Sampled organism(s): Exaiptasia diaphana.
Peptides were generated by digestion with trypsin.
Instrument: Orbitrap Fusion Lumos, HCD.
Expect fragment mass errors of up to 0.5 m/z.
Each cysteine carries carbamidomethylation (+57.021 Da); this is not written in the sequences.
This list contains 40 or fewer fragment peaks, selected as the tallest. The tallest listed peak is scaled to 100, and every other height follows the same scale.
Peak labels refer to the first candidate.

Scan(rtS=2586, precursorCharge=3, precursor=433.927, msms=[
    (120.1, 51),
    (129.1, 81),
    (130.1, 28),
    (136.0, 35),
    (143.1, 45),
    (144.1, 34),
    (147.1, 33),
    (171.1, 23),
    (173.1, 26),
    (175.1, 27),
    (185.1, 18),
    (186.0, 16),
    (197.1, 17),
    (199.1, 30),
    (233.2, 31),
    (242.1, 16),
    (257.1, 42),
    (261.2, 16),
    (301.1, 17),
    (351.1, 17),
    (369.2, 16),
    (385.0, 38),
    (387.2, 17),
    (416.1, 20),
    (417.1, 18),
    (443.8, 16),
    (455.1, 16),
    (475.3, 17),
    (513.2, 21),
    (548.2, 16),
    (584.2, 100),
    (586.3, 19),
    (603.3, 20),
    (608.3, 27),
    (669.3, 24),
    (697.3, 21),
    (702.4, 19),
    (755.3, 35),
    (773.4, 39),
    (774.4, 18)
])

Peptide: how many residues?
Length: 12 residues.

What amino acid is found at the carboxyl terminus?
Lysine (K)

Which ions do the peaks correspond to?
129.1: y1-H2O+; 147.1: y1+; 173.1: b2+; 257.1: y2-H2O+; 301.1: b3+; 387.2: y7++; 443.8: y8++; 475.3: y4+; 513.2: b10++; 586.3: y5-NH3+; 603.3: y5+; 697.3: b7+; 702.4: y6+; 773.4: y7+; 774.4: y7+ isotope

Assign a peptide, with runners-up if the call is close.
DGQLLAVQSIKK 99%

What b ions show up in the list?
b2, b3, b7 and b10.